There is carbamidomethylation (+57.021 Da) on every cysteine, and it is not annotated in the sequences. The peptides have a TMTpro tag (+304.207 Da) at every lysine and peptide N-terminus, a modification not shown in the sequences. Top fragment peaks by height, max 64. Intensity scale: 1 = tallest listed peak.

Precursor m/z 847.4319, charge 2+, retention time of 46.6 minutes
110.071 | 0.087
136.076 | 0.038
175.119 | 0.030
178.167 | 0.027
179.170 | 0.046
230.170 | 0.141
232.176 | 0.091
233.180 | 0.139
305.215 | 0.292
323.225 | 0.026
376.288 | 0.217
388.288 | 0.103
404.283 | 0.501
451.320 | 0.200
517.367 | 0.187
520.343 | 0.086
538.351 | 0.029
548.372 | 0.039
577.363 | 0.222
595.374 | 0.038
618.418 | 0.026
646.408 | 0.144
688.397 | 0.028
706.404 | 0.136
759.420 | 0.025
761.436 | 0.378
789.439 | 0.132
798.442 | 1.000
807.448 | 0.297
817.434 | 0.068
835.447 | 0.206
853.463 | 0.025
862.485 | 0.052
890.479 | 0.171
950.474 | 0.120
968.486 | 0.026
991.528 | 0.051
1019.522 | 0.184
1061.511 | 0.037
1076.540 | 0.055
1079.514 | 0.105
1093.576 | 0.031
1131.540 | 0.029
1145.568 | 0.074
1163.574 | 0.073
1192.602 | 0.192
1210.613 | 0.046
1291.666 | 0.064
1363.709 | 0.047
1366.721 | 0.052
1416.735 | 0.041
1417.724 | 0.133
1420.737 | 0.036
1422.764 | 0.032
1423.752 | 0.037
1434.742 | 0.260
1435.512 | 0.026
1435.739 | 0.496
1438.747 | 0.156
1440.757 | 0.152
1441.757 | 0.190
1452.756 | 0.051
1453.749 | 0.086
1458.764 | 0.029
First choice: VLEDEEGS[Phospho]K
Confidence: secure, 99%
Modifications: phosphorylation on S8; Formula: C57[13C]14H119N12[15N]4O28P; Intensity explained: 57%; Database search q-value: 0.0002; From protein: Exosome complex component RRP42 (EXOSC7, Q15024)
Peak annotations: 451.32 -> y(1); 404.28 -> b(1); 517.37 -> b(2); 646.41 -> b(3); 761.44 -> b(4); 890.48 -> b(5); 1019.52 -> b(6); 1076.54 -> b(7); 520.34 -> y(2)-H3PO4; 577.36 -> y(3)-H3PO4; 706.40 -> y(4)-H3PO4; 835.45 -> y(5)-H3PO4; 950.47 -> y(6)-H3PO4; 1079.51 -> y(7)-H3PO4; 1192.60 -> y(8)-H3PO4; 1145.57 -> b(8)-H3PO4; 376.29 -> a(1); 618.42 -> a(3); 862.49 -> a(5); 991.53 -> a(6); 798.44 -> parent-H3PO4^2+; 305.22 -> intact tag

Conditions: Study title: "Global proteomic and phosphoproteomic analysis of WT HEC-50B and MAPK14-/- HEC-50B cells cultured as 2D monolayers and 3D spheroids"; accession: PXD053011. Sample organism: Homo sapiens. Sample details: strain: HEC-50B; material: cells; time: 12 days culture; extract: phosphopeptides (Fe-NTA enrichment); mixed conditions: wild type and MAPK14 knockout, 2D monolayer and 3D spheroid; fraction: 1. Cleavage enzyme: trypsin. For these measurements the instrument was Orbitrap Exploris 480 and fragmentation was done by HCD.